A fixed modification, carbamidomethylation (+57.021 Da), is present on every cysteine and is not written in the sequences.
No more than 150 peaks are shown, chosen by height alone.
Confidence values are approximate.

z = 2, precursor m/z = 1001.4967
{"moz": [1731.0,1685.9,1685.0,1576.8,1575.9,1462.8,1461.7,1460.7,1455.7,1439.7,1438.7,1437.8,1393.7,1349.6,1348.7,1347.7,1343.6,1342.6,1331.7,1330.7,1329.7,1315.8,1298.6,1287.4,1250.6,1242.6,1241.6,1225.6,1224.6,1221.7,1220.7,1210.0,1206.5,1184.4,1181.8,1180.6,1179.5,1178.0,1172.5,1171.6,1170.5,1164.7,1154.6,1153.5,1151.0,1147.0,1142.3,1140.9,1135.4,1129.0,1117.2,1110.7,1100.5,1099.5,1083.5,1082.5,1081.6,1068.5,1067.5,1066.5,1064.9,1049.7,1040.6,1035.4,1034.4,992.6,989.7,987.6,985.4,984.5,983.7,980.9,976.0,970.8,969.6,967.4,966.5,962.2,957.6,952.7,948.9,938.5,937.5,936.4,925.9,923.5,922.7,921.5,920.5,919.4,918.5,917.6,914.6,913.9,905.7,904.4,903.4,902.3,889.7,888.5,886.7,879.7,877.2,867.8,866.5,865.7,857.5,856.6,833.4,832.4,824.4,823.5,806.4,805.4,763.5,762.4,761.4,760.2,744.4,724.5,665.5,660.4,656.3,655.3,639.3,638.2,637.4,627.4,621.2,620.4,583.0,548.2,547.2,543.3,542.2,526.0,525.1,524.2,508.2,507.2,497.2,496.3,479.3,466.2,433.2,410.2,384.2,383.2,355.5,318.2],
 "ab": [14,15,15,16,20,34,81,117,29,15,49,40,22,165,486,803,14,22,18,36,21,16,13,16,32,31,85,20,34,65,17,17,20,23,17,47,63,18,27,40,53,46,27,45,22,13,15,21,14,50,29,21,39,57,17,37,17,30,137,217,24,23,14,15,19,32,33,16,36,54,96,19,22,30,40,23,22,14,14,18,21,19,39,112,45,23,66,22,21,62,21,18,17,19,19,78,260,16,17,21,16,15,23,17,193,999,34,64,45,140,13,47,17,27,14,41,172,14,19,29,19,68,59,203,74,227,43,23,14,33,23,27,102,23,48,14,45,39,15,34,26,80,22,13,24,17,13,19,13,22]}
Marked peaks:
- y3, 318.2
- y4, 433.2
- y5, 547.2
- y6, 660.4
- y7, 761.4
- y8, 832.4
- y9, 903.4
- y10, 1066.5
- y11, 1179.5
- y12, 1250.6
- y13, 1347.7
- y14, 1460.7
- y15, 1575.9
- y17 2+, 865.7
- b6, 542.2
- b7, 655.3
- b9, 823.5
- b10, 936.4
- b11, 1099.5
- b12, 1170.5
- b13, 1241.6
- b14, 1342.6
- b15, 1455.7
- y13-H2O, 1329.7
- y13-NH3, 1330.7
- b6-H2O, 524.2
- b6-NH3, 525.1
- b7-NH3, 638.2
- b9-H2O, 805.4
- b10-H2O, 918.5
- b10-NH3, 919.4
- b11-NH3, 1082.5
- b12-NH3, 1153.5
- b13-NH3, 1224.6
- b15-H2O, 1437.8
- b15-NH3, 1438.7
- b6-NH3 isotope, 526.0
- b6 isotope, 543.3
- y5 isotope, 548.2
- b7-NH3 isotope, 639.3
- b7 isotope, 656.3
- y7 isotope, 762.4
- b9 isotope, 824.4
- y8 isotope, 833.4
- y9 isotope, 904.4
- b10-NH3 isotope, 920.5
- b10 isotope, 937.5
- y10 isotope, 1067.5
- b11-NH3 isotope, 1083.5
- b11 isotope, 1100.5
- b12-NH3 isotope, 1154.6
- b12 isotope, 1171.6
- y11 isotope, 1180.6
- b13-NH3 isotope, 1225.6
- b13 isotope, 1242.6
- y13-NH3 isotope, 1331.7
- b14 isotope, 1343.6
- y13 isotope, 1348.7
- b15-NH3 isotope, 1439.7
- y14 isotope, 1461.7
- y15 isotope, 1576.8
Best match: TGNPGDLPALYAATINDNGK
Confidence: near certain
Alternative assignments: n/a
Modifications: none | Formula: C86H136N24O31 | Monoisotopic mass: 2000.9803 Da | Mass error: -0.7 ppm | Cleavages seen: 14 of 19 | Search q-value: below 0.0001 | Order not shown by the fragments: T1-N3, P4-G5, N18-K20

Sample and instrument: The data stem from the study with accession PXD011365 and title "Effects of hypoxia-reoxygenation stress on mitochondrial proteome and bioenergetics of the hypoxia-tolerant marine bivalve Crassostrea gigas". organism=Magallana gigas. Conditions of this sample: material: gill mitochondria; extract: phosphoprotein-enriched mitochondrial proteins. Enzyme used for proteolysis: trypsin. MS2 fragmentation method: CID. The fragment scans are low resolution (about ±0.5 m/z).